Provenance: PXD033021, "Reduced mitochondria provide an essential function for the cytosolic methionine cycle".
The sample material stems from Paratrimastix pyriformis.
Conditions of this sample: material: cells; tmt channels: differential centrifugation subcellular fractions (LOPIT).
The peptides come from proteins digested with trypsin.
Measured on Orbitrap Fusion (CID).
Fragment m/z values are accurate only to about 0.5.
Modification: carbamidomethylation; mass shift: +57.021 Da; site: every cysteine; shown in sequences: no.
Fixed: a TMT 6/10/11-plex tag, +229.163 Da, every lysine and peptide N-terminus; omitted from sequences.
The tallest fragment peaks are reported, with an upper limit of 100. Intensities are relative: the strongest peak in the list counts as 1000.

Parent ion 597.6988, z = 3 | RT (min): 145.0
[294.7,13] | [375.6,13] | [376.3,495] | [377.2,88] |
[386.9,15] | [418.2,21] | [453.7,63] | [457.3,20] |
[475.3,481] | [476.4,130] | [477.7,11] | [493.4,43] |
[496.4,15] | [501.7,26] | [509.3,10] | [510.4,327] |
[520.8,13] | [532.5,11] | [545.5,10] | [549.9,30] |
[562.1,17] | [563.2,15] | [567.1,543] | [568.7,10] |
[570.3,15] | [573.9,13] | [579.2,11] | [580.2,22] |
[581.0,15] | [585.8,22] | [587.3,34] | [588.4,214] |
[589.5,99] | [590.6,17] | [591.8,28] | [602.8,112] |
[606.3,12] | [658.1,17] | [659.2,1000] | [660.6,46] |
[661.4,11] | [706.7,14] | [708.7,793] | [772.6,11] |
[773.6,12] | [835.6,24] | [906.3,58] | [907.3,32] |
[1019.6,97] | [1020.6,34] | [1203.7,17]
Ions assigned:
376.3 → y(1)+ +K
475.3 → y(2)+ +V
588.4 → y(3)+ +I
835.6 → b(6)+
418.2 → b(6)++
906.3 → b(7)+ +A
453.7 → b(7)++
1019.6 → b(8)+ +L
510.4 → b(8)++
567.1 → b(9)++ +L
708.7 → b(12)++ +AIV
659.2 → b(11)++ or y(4)+
591.8 → prec-H2O+++
476.4 → y(2)+ isotope
589.5 → y(3)+ isotope
907.3 → b(7)+ isotope
1020.6 → b(8)+ isotope
Matches:
1) FGQSADALLAIVK (confidence 0.99)
PTMs: only the fixed ones
Molecular formula: C77[13C]8H141N17[15N]2O22
Calculated monoisotopic mass: 1790.0708 Da
Matched intensity: 85%
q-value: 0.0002
From protein: Cyclin H (PAPYR_6530, A0ABQ8UGF0)
Protein positions: 214-226
Taxon: Paratrimastix pyriformis
Precursor neutral mass: 1790.075 Da
Residues whose order the peaks leave open: F1-D6